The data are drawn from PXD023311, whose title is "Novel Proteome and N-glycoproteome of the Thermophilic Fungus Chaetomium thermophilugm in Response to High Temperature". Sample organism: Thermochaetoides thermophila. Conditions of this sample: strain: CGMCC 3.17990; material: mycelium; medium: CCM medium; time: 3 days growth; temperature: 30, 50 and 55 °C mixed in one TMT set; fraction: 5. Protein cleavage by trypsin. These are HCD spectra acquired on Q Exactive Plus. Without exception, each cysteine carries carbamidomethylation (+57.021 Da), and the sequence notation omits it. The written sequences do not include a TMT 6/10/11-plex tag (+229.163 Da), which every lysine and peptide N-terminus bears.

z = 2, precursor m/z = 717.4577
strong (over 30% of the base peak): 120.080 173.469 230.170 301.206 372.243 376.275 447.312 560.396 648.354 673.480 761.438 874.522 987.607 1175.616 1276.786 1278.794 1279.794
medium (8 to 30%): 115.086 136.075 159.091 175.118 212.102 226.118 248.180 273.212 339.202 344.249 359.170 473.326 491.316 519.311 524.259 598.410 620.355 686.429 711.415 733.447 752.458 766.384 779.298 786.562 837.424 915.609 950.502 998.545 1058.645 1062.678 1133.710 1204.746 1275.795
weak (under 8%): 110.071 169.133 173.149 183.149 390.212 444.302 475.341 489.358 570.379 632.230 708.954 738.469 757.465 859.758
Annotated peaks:
m/z 230.17: cleaved tag
m/z 648.35: b4
m/z 874.52: b6
m/z 761.44: b5
m/z 376.28: y1
m/z 560.40: y3
m/z 447.31: y2
m/z 987.61: b7
m/z 673.48: y4
m/z 372.24: b2
m/z 301.21: b1
m/z 120.08: Imm-F
m/z 786.56: y5
m/z 1133.71: y8
m/z 519.31: b3
m/z 1058.65: b8
m/z 1062.68: y7
m/z 915.61: y6
m/z 273.21: a1
m/z 620.36: a4
m/z 344.25: a2
m/z 491.32: a3
m/z 733.45: a5
Rank 1: AAFELLLAK
Chance of being right: 0.99
Modifications: only the fixed ones | Monoisotopic mass: 1432.9059 Da | Bond coverage: 8 of 8 | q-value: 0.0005 | Source protein: Protein kinase domain-containing protein (CTHT_0023500, G0S4T9) | Taxon: Chaetomium thermophilum | Precursor neutral mass: 1432.901 Da